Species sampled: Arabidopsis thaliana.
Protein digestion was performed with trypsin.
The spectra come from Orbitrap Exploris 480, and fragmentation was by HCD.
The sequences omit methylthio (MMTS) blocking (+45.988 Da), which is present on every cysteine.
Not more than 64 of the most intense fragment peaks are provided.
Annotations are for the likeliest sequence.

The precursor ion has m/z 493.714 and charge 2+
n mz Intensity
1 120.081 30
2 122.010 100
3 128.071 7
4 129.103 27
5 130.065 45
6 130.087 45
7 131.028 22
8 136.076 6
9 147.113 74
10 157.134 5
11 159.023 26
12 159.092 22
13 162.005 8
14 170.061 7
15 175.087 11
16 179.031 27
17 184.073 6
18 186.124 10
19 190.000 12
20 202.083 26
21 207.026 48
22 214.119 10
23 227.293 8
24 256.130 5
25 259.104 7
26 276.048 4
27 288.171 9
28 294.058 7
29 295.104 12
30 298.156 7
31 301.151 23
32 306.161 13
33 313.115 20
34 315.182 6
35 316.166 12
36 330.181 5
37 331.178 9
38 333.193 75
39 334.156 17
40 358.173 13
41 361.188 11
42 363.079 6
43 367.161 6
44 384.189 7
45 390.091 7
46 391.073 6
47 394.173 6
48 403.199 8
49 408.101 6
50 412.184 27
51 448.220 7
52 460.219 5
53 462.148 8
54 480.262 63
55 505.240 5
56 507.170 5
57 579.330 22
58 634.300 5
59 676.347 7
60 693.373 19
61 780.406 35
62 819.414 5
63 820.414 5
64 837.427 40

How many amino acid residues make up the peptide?
The peptide has 8 residues.

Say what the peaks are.
122.010	a1
333.193	y2
147.113	y1
480.262	y3
207.026	b2
130.087	y1-NH3
837.427	y7
780.406	y6
120.081	imm. F
179.031	a2
129.103	y1-H2O
202.083	int. SN
301.151	int. SNV
159.092	imm. W
579.330	y4
693.373	y5
334.156	int. FW
306.161	int. FW-CO
358.173	int. GSNV
316.166	y2-NH3
361.188	int. NVF
186.124	int. NV-CO
214.119	int. NV
390.091	b4-H2O
676.347	y5-NH3
448.220	int. SNVF
259.104	int. GSN
294.058	b3
184.073	int. SN-H2O
315.182	y2-H2O
408.101	b4
391.073	b4-NH3
819.414	y7-H2O
507.170	b5
276.048	b3-H2O

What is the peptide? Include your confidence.
1) CGSNVFWK	very strong, 99%

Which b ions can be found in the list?
b2, b3, b4 and b5.

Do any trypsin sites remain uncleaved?
There are none.

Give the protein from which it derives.
Photosystem I reaction center subunit N, chloroplastic (PSAN, P49107), residues 163 to 170.

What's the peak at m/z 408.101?
m/z 408.101 corresponds to b4, i.e. the first 4 residues (CGSN), charge 1+.